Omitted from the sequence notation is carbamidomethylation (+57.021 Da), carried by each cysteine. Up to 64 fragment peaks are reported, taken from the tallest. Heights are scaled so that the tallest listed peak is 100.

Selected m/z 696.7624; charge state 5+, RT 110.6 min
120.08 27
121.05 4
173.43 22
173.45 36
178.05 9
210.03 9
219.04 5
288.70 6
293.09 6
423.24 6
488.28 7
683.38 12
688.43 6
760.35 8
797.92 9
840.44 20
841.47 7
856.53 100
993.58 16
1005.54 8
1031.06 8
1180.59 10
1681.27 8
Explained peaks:
688.43  y(6)
856.53  y(8) +PA
993.58  y(9) +H
683.38  y(13)++
797.92  y(15)++ +ND
488.28  y(9)-H2O++
840.44  b(8)-H2O
120.08  F immonium
Ranked matches: {"MTGRPTLTFPVTHTMLTNDGSDIHPAVLSTIR": "60%"}

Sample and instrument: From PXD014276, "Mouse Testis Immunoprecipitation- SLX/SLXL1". Species of origin: Mus musculus. Digestion protease: trypsin. Peptide fragmentation: HCD.